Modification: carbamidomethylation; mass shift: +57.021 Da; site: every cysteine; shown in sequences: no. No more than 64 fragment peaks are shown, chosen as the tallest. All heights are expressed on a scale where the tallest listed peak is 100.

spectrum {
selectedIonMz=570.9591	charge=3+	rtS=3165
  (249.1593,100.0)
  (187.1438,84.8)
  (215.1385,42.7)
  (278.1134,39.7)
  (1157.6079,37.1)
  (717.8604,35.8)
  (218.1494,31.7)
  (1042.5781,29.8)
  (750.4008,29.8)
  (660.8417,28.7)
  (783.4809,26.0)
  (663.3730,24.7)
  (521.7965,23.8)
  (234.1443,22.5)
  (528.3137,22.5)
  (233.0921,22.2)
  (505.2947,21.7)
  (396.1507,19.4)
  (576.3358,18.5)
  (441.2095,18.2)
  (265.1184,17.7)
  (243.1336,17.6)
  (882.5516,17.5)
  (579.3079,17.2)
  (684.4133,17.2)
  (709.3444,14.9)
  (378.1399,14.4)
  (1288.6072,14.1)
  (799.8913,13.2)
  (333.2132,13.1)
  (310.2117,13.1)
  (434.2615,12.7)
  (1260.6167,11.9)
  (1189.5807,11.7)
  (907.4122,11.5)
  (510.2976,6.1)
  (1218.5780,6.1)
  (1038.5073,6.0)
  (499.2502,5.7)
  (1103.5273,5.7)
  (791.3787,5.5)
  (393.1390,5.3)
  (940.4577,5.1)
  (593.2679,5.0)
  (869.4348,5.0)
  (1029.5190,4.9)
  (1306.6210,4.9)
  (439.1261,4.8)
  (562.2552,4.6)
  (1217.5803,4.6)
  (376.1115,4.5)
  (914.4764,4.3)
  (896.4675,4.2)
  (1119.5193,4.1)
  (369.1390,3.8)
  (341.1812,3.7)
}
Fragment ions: y2 = 218.1494, a2 = 249.1593, internal-YN = 278.1134, internal-NYN(+0.98) = 393.1390, internal-YN(+0.98)C = 439.1261, y10^2+ = 521.7965, y6 = 528.3137, y11^2+ = 579.3079, y12^2+ = 660.8417, y7 = 684.4133, y13-17^2+ = 709.3444, y13^2+ = 717.8604, y8 = 783.4809, y9 = 882.5516, y10 = 1042.5781, y11 = 1157.6079
Ranking:
1) LYNYN(+0.98)CVVRPAAAAK (confidence 0.99)
Mods: deamidation on N5 | Formula: C76H119N21O22S | Error: -0.3 ppm | Matched intensity: 45% | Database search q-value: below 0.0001 | Observed mass: 1709.855 Da | Order not fixed by the main ion series: L1-Y2, P10-A13, A14-K15

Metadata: The biological source of the sample is Salmo salar. Sample details: material: blood plasma. Digestion: trypsin. Run on Q Exactive.